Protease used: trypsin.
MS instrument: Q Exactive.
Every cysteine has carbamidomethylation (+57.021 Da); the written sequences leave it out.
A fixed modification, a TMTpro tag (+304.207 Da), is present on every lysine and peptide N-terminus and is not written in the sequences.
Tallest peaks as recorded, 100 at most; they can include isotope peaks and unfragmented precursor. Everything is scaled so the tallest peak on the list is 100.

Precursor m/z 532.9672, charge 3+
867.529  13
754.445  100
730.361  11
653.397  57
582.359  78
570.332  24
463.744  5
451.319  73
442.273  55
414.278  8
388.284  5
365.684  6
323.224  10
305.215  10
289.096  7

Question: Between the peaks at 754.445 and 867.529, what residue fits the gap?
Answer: A difference of 113.084 is observed; it matches leucine or isoleucine (L/I), residue mass 113.084.

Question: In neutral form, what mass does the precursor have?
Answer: 1595.880 Da = 3 × (m/z − 1.00728).

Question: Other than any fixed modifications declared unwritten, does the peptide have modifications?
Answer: Nope.

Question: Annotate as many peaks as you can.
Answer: 451.319 -> y1 +K | 582.359 -> y2 +M | 653.397 -> y3 +A | 754.445 -> y4 +T | 867.529 -> y5 +I | 442.273 -> b1 +H | 570.332 -> b2 +Q | 730.361 -> b3 +C | 365.684 -> b3(2+) | 463.744 -> b5-H2O(2+) | 414.278 -> a1 | 289.096 -> int(QC) | 305.215 -> tag ion

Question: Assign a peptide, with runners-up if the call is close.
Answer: HQCITAMK - 99%

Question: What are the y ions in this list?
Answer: y1, y2, y3, y4 and y5.

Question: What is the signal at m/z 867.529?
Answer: At m/z 867.529 the ion is y5, which denotes the last 5 residues (ITAMK), charge 1+.

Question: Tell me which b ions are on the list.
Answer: b1, b2 and b3.